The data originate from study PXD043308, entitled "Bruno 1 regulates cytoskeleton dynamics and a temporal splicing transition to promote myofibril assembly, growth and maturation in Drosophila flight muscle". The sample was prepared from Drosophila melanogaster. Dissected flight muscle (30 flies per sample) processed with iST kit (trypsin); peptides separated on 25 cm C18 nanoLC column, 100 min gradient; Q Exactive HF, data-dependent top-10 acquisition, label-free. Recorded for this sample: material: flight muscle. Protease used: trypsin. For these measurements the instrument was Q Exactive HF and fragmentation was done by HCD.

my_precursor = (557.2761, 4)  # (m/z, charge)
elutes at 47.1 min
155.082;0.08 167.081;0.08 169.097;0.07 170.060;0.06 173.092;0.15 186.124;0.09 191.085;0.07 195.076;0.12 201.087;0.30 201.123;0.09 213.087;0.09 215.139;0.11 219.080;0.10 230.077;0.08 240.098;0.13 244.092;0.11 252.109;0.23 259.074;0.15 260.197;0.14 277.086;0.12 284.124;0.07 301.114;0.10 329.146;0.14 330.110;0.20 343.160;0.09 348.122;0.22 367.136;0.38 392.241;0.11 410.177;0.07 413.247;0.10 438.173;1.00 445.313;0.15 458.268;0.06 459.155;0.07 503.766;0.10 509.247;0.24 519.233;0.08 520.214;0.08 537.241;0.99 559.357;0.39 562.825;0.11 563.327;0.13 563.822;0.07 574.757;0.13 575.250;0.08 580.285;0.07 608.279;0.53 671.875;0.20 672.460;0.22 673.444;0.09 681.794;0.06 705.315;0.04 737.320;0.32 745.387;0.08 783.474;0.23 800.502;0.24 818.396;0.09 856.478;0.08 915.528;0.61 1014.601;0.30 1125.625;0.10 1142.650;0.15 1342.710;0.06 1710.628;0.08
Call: HNDAVAEM[Oxidation]AEQVDQLNK[Carbamidomethyl]LK 0.90
Formula: C92H152N28O34S | Precursor error: +0.3 ppm | Residues the ladder does not order: H1-N2, A9-E10, Q14-L15, L18-K19
Marked peaks:
155.082;0.08 [?] 167.081;0.08 [?] 169.097;0.07 [?] 170.060;0.06 [?] 173.092;0.15 [internal AE-28] 186.124;0.09 [?] 191.085;0.07 [internal M[Oxidation]A-28] 195.076;0.12 [?] 201.087;0.30 [internal AE] 201.123;0.09 [?] 213.087;0.09 [?] 215.139;0.11 [?] 219.080;0.10 [internal M[Oxidation]A] 230.077;0.08 [internal ND] 240.098;0.13 [?] 244.092;0.11 [internal DQ] 252.109;0.23 [b_2] 259.074;0.15 [internal EM[Oxidation]-18] 260.197;0.14 [y_2] 277.086;0.12 [internal EM[Oxidation]] 284.124;0.07 [?] 301.114;0.10 [internal NDA] 329.146;0.14 [internal AEQ] 330.110;0.20 [internal AEM[Oxidation]-18] 343.160;0.09 [internal QVD] 348.122;0.22 [internal AEM[Oxidation]] 367.136;0.38 [b_3] 392.241;0.11 [y_6-17^2] 410.177;0.07 [a_4] 413.247;0.10 [internal LNK[Carbamidomethyl]] 438.173;1.00 [b_4] 445.313;0.15 [y_3] 458.268;0.06 [y_7^2] 459.155;0.07 [?] 503.766;0.10 [?] 509.247;0.24 [a_5] 519.233;0.08 [b_5-18] 520.214;0.08 [b_5-17] 537.241;0.99 [b_5] 559.357;0.39 [y_4] 562.825;0.11 [y_9-18^2] 563.327;0.13 [y_9-18^2 isotope] 563.822;0.07 [?] 574.757;0.13 [?] 575.250;0.08 [?] 580.285;0.07 [a_6] 608.279;0.53 [b_6] 671.875;0.20 [y_11^2] 672.460;0.22 [?] 673.444;0.09 [?] 681.794;0.06 [?] 705.315;0.04 [?] 737.320;0.32 [b_7] 745.387;0.08 [y_12^2] 783.474;0.23 [y_6-17] 800.502;0.24 [y_6] 818.396;0.09 [?] 856.478;0.08 [?] 915.528;0.61 [y_7] 1014.601;0.30 [y_8] 1125.625;0.10 [y_9-17] 1142.650;0.15 [y_9] 1342.710;0.06 [?] 1710.628;0.08 [?]